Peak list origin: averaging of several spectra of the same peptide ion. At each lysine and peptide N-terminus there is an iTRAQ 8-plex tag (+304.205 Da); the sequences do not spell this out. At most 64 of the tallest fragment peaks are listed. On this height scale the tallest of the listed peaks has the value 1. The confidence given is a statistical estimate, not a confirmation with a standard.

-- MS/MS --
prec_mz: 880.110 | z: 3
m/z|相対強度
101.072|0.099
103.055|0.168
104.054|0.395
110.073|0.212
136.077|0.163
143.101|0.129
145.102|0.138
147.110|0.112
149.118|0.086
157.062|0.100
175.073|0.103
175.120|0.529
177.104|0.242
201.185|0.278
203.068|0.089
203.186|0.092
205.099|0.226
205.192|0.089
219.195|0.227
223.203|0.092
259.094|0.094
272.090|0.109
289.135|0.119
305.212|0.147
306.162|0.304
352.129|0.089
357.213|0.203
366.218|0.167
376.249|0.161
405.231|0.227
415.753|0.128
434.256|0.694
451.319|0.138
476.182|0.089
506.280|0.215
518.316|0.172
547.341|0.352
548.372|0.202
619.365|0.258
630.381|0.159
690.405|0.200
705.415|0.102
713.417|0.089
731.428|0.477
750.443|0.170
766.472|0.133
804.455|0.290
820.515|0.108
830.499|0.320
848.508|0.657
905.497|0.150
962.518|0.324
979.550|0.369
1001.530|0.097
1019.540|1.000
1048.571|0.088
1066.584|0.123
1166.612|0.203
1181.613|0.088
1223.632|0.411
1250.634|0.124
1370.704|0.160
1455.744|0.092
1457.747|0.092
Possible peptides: {"ELTTVMSN[Deamidated]SFGFGGTNATLVMR": "99%"}
Elemental formula: C107[13C]7H184N29[15N]O37S2 | Explained intensity: 69% | Cleavages seen: 19 of 21 | Species: Escherichia coli | Order not fixed by the main ion series: T3-V5
Matched peaks:
immonium M: 104.054
internal SN[Deamidated]-CO: 175.073
y1: 175.120
internal FG-CO: 177.104
internal SN[Deamidated]: 203.068
internal FG: 205.099
y2-NH3: 289.135
whole tag: 305.212
y2: 306.162
y3: 405.231
b1: 434.256
y4: 518.316
b2: 547.341
y5: 619.365
b3-H2O: 630.381
y6: 690.405
b4-H2O: 731.428
y7: 804.455
a5: 820.515
b5-H2O: 830.499
b5: 848.508
y8: 905.497
y9: 962.518
b6: 979.550
y10-H2O: 1001.530
y10: 1019.540
b7-H2O: 1048.571
b7: 1066.584
y11: 1166.612
b8: 1181.613
y12: 1223.632
b9-H2O: 1250.634
y13: 1370.704
y14: 1457.747

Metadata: Sample from Escherichia coli. Fragmentation by HCD.